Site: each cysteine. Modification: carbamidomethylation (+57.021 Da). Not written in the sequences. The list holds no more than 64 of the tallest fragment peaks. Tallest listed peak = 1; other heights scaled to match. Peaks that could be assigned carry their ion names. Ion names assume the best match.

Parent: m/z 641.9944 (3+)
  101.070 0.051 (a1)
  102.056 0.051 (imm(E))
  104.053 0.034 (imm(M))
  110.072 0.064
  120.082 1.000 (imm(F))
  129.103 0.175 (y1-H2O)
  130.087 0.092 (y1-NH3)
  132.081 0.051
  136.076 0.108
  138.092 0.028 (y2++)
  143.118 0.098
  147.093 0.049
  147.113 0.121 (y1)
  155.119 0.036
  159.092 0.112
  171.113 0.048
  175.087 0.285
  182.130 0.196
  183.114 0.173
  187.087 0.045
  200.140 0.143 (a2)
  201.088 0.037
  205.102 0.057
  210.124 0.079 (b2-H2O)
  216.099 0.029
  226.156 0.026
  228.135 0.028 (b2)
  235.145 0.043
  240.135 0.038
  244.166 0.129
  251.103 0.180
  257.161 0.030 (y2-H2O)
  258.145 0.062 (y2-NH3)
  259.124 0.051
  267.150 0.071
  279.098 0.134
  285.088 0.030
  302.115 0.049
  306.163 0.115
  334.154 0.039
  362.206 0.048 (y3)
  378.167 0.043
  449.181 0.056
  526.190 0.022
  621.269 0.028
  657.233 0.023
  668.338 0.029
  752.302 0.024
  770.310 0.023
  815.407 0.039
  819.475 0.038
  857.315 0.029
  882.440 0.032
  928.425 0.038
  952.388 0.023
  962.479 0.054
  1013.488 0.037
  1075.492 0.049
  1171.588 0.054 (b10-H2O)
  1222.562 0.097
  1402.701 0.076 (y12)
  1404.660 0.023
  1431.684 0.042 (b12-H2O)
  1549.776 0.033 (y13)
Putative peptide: QVFFGIRPEDMELSQK (confidence 90%)
Molecular formula: C86H134N22O26S
Mass error: +2.8 ppm
Share of listed intensity explained: 42%
Bond coverage: 6 of 15
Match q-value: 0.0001

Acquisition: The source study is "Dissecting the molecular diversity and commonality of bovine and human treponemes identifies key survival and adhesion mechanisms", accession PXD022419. Protease for the digest: trypsin. Instrument of acquisition: Q Exactive.